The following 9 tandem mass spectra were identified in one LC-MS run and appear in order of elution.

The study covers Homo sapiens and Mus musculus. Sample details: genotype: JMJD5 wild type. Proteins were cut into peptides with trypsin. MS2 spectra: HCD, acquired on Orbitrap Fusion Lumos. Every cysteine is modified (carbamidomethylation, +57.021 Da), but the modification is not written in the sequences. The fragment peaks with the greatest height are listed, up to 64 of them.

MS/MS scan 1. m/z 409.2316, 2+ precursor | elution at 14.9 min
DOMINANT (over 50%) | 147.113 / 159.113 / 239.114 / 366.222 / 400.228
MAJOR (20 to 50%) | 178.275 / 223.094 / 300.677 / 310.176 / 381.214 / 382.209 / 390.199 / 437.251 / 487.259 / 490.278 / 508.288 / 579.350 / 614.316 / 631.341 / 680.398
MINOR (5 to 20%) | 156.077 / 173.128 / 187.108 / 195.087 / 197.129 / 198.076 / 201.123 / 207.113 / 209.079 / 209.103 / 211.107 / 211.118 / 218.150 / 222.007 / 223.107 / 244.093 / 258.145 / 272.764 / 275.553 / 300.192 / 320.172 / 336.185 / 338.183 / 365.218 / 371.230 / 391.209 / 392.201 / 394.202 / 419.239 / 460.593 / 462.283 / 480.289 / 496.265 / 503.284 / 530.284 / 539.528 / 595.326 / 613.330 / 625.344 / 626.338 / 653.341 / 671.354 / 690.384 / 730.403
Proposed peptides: {"HTVVAYK": "very strong"}
Calculated mass: 816.4494 Da
Labelled peaks: 147.113 -> y1 | 239.114 -> b2 | 400.228 -> precursor-H2O^2+ | 508.288 -> b5 | 310.176 -> y2 | 680.398 -> y6 | 381.214 -> y3 | 490.278 -> b5-H2O | 437.251 -> b4 | 579.350 -> y5 | 653.341 -> b6-H2O | 338.183 -> b3 | 419.239 -> b4-H2O | 320.172 -> b3-H2O | 173.128 -> internal TV-CO | 671.354 -> b6 | 201.123 -> internal TV | 211.118 -> a2
Probably co-isolated: SVLADQGK (2+), giving 187.108 -> b2 | 300.192 -> b3 | 371.230 -> b4 | 614.316 -> b6 | 631.341 -> y6

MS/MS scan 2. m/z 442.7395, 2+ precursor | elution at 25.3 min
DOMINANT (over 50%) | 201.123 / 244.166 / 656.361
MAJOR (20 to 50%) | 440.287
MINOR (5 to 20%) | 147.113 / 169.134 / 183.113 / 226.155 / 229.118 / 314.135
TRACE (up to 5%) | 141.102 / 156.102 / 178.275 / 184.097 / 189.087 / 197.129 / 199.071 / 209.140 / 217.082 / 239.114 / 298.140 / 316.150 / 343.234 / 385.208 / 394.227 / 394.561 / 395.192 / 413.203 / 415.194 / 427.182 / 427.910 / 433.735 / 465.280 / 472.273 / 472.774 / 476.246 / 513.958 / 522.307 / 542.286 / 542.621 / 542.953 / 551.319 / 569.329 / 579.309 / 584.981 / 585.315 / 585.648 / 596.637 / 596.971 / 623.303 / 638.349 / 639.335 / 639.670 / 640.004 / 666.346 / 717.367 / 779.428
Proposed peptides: {"DLSEPVPK": "very strong"}
Calculated mass: 883.4651 Da
Labelled peaks: 201.123 -> a2 | 244.166 -> y2 | 656.361 -> y6 | 440.287 -> y4 | 229.118 -> b2 | 226.155 -> y2-H2O | 314.135 -> internal SEP | 147.113 -> y1 | 169.134 -> internal PV-CO | 551.319 -> y5-H2O | 197.129 -> internal PV | 413.203 -> internal SEPV | 569.329 -> y5 | 217.082 -> internal SE | 298.140 -> b3-H2O | 639.335 -> y6-NH3 | 638.349 -> y6-H2O | 316.150 -> b3 | 189.087 -> internal SE-CO | 343.234 -> y3 | 433.735 -> precursor-H2O^2+ | 199.071 -> internal SE-H2O | 427.182 -> b4-H2O | 623.303 -> b6-H2O

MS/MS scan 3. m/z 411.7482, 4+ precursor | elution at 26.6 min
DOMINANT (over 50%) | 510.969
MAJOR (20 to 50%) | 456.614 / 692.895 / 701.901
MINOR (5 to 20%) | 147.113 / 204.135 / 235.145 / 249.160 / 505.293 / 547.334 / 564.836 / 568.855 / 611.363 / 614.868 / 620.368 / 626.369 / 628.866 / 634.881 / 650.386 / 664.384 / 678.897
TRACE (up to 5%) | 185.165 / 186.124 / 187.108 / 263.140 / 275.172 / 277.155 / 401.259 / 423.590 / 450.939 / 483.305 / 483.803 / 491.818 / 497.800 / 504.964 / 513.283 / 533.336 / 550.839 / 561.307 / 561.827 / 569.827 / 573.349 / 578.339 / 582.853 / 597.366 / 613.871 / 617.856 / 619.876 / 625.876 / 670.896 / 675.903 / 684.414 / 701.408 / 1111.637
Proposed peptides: {"IYVLLRRQAQQAGK": "very strong"}
Calculated mass: 1642.9631 Da
Labelled peaks: 510.969 -> y13^3+ | 456.614 -> y12^3+ | 626.369 -> y11-NH3^2+ | 249.160 -> a2 | 235.145 -> internal YV-CO | 634.881 -> y11^2+ | 204.135 -> y2 | 147.113 -> y1 | 569.827 -> y10-NH3^2+ | 675.903 -> y12-NH3^2+ | 423.590 -> y11^3+ | 186.124 -> y2-H2O | 263.140 -> internal YV | 684.414 -> y12^2+ | 275.172 -> y3 | 277.155 -> b2 | 187.108 -> y2-NH3 | 578.339 -> y10^2+ | 513.283 -> y9-NH3^2+

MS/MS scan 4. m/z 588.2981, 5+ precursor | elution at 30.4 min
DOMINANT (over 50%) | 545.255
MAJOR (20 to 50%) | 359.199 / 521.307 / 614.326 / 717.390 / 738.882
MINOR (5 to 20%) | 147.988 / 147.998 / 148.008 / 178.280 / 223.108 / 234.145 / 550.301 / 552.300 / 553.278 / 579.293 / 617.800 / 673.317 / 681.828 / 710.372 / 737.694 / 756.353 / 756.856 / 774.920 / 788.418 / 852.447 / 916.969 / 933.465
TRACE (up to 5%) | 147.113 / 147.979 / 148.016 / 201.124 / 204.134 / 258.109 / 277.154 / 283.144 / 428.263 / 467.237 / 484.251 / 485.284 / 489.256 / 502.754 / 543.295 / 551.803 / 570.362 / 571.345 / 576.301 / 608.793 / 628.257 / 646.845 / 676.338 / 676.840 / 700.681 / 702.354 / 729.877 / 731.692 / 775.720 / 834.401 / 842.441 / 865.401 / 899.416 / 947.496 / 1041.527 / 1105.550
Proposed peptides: {"GRTLGEIDAQHIQGVQETATDPRTESK": "very strong"}
Calculated mass: 2936.4588 Da
Labelled peaks: 359.199 -> y6^2+ | 614.326 -> b6 | 738.882 -> b14^2+ | 717.390 -> y6 | 788.418 -> b15^2+ | 617.800 -> y11^2+ | 737.694 -> y20^3+ | 673.317 -> y12-NH3^2+ | 553.278 -> y10^2+ | 710.372 -> b13^2+ | 681.828 -> y12^2+ | 852.447 -> b16^2+ | 916.969 -> b17^2+ | 933.465 -> y8 | 234.145 -> y2 | 147.113 -> y1 | 485.284 -> b5 | 467.237 -> y8^2+ | 502.754 -> y9^2+ | 1105.550 -> y10 | 484.251 -> internal PRTE | 1041.527 -> b10 | 729.877 -> b14-H2O^2+ | 258.109 -> internal QE | 608.793 -> y11-H2O^2+ | 428.263 -> b4 | 842.441 -> b8

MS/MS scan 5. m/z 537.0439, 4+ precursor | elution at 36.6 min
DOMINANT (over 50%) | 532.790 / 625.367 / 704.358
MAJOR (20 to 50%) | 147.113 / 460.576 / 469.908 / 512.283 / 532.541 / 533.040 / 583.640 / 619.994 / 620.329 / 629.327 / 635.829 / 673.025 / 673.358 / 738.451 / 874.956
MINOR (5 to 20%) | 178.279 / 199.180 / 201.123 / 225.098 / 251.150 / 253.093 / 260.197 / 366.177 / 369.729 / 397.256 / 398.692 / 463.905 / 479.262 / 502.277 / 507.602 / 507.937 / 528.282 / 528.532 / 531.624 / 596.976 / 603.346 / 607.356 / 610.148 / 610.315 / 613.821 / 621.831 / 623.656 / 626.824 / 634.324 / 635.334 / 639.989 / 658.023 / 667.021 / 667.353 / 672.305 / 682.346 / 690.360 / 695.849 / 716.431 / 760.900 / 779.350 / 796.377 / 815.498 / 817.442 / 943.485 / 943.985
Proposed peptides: {"NERSANVERLTHLIDHLK": "strong"}
Calculated mass: 2144.1450 Da
Labelled peaks: 704.358 -> b12^2+ | 532.790 -> precursor-NH3^4+ | 625.367 -> y5 | 874.956 -> b15^2+ | 533.040 -> precursor-NH3^4+ M+1 | 635.829 -> b11^2+ | 629.327 -> b16^3+ | 583.640 -> b15^3+ | 738.451 -> y6 | 469.908 -> b12^3+ | 532.541 -> precursor-H2O^4+ | 147.113 -> y1 | 512.283 -> y4 | 397.256 -> y3 | 369.729 -> y6^2+ | 667.353 -> b17^3+ M+1 | 817.442 -> b14^2+ | 760.900 -> b13^2+ | 366.177 -> internal IDH | 260.197 -> y2 | 626.824 -> b11-H2O^2+ | 943.985 -> b16^2+ M+1 | 479.262 -> internal HLID | 667.021 -> b17^3+ | 507.937 -> b13^3+ M+1 | 695.849 -> b12-NH3^2+ | 943.485 -> b16^2+ | 225.098 -> internal DH-CO | 251.150 -> internal HL | 507.602 -> b13^3+ | 607.356 -> y5-H2O | 672.305 -> b6 | 253.093 -> internal DH

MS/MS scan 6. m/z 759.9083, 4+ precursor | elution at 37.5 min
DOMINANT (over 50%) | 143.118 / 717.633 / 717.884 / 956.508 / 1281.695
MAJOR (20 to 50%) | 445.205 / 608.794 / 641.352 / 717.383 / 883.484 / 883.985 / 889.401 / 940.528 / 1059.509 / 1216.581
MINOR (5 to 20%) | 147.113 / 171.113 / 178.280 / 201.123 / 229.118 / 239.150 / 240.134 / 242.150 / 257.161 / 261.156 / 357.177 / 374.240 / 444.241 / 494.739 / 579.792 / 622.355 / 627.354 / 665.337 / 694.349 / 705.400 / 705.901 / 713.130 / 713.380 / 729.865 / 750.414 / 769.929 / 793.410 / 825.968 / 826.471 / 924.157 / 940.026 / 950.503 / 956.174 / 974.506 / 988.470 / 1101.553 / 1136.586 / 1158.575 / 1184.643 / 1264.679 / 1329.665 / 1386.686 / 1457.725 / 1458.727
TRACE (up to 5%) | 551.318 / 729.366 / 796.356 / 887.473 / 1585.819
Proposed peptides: {"GLPTGRSSTSDVLDIQKPPLSHQTFLNK": "very strong"}
Calculated mass: 3035.6040 Da
Labelled peaks: 1281.695 -> y11 | 143.118 -> a2 | 641.352 -> y11^2+ | 883.985 -> y15^2+ M+1 | 883.484 -> y15^2+ | 940.528 -> y16^2+ M+1 | 1059.509 -> b11 | 717.383 -> b21^3+ | 956.174 -> y26^3+ | 940.026 -> y16^2+ | 1158.575 -> b12 | 705.901 -> y12^2+ M+1 | 705.400 -> y12^2+ | 826.471 -> y14^2+ M+1 | 171.113 -> b2 | 261.156 -> y2 | 825.968 -> y14^2+ | 1386.686 -> b14 | 750.414 -> y6 | 1184.643 -> y10 | 622.355 -> y5 | 1264.679 -> y11-NH3 | 242.150 -> internal IQ | 257.161 -> internal QK | 444.241 -> y7^2+ | 357.177 -> internal DIQ | 147.113 -> y1 | 579.792 -> b12^2+ | 974.506 -> y8 | 201.123 -> internal LS | 229.118 -> internal LD | 374.240 -> y3 | 887.473 -> y7

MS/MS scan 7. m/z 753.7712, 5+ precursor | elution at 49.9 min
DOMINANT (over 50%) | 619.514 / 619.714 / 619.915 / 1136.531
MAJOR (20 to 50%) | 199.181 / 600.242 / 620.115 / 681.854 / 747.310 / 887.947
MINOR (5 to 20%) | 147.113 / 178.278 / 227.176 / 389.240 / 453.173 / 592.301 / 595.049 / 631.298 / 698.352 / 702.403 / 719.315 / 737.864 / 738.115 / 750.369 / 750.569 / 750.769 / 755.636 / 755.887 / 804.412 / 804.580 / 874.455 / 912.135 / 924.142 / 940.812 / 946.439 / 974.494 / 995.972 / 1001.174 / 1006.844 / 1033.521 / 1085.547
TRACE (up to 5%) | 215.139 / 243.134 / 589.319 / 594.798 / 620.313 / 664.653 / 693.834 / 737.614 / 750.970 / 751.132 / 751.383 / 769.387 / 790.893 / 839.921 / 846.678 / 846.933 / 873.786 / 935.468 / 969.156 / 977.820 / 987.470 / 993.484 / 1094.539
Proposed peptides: {"HGEEFFPTSNSLLHGTHVPSTEEIDRMVIDLEK": "strong"}
Calculated mass: 3763.8152 Da
Labelled peaks: 747.310 -> b6 | 600.242 -> b5 | 887.947 -> y15^2+ | 1006.844 -> y27^3+ | 592.301 -> y15^3+ | 940.812 -> y25^3+ | 750.569 -> precursor-NH3^5+ M+1 | 946.439 -> b17^2+ | 453.173 -> b4 | 974.494 -> y26^3+ | 631.298 -> b17^3+ | 750.369 -> precursor-NH3^5+ | 750.769 -> precursor-NH3^5+ M+2 | 719.315 -> a6 | 389.240 -> y3 | 995.972 -> b18^2+ | 147.113 -> y1 | 769.387 -> y20^3+ | 750.970 -> precursor-NH3^5+ M+3 | 987.470 -> b18-NH3^2+ | 873.786 -> y23^3+

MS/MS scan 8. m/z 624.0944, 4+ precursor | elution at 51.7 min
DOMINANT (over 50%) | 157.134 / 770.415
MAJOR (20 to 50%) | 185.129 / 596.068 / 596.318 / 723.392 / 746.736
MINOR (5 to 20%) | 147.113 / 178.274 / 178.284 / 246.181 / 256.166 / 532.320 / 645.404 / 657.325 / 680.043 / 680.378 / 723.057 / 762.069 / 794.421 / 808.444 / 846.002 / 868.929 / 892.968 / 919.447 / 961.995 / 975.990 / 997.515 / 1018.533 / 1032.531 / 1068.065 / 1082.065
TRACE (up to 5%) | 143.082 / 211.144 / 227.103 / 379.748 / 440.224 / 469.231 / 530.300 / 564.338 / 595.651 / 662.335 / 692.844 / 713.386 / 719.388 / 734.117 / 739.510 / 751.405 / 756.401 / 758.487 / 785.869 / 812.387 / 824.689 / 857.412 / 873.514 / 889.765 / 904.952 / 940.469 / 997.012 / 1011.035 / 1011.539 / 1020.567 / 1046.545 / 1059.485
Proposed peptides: {"ALAAEMTDYFSRRLEPLGIIVK": "strong"}
Calculated mass: 2492.3461 Da
Labelled peaks: 770.415 -> y20^3+ | 157.134 -> a2 | 746.736 -> y19^3+ | 723.392 -> y18^3+ M+1 | 185.129 -> b2 | 723.057 -> y18^3+ | 680.378 -> y17^3+ M+1 | 246.181 -> y2 | 147.113 -> y1 | 256.166 -> b3 | 680.043 -> y17^3+ | 846.002 -> y14^2+ | 868.929 -> b15-H2O^2+ | 564.338 -> y14^3+ | 227.103 -> internal EP | 739.510 -> y7 | 143.082 -> internal AA
Probably co-isolated: IPEELKPWLVDDWDLITRQK (4+), giving 211.144 -> b2 | 469.231 -> b4 | 532.320 -> y4 | 645.404 -> y5 | 758.487 -> y6 | 873.514 -> y7

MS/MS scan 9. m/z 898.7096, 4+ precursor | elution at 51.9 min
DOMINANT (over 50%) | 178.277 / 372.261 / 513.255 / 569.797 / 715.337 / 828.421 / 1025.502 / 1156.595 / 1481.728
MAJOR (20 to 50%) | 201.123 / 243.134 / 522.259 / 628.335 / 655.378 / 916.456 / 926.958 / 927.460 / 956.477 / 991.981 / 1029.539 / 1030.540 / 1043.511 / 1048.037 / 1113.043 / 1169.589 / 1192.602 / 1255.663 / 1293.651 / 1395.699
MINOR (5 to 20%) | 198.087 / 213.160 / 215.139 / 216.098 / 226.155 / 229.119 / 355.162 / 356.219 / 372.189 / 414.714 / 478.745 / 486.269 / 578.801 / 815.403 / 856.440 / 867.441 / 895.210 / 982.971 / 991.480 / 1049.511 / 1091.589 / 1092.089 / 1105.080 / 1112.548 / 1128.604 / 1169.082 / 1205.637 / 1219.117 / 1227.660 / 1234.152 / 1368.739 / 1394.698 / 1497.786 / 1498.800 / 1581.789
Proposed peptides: {"RITDNDIQSLVLEIEGTNVSTTYITCPADPKK": "very strong"}
Calculated mass: 3590.8138 Da
Labelled peaks: 715.337 -> b6 | 372.261 -> y3 | 513.255 -> b9-H2O^2+ | 1025.502 -> b9-H2O | 1481.728 -> y13 | 1156.595 -> b10 | 828.421 -> b7 | 569.797 -> b10-H2O^2+ | 1043.511 -> b9 | 1255.663 -> b11 | 655.378 -> y6 | 522.259 -> b9^2+ | 916.456 -> y8 | 927.460 -> y17^2+ M+1 | 991.981 -> y18^2+ M+1 | 628.335 -> b11^2+ | 243.134 -> internal LE | 1169.589 -> y21^2+ M+1 | 1113.043 -> y20^2+ M+1 | 956.477 -> b8 | 1395.699 -> y12 M+1 | 201.123 -> internal SL | 1030.540 -> y9 M+1 | 1192.602 -> y10 | 1029.539 -> y9 | 926.958 -> y17^2+ | 1293.651 -> y11 | 815.403 -> y7 | 991.480 -> y18^2+ | 1169.082 -> y21^2+ | 1394.698 -> y12 | 198.087 -> internal QS-H2O | 226.155 -> internal PK | 982.971 -> y18-NH3^2+ | 578.801 -> b10^2+ | 414.714 -> b7^2+ | 486.269 -> b4 | 1128.604 -> a10 | 213.160 -> internal LV | 215.139 -> internal IT | 478.745 -> b8^2+ | 1498.800 -> b13 M+1 | 1112.548 -> y20^2+ | 356.219 -> internal LEI | 1497.786 -> b13 | 372.189 -> internal GTNV | 1368.739 -> b12 | 216.098 -> internal QS | 229.119 -> internal DI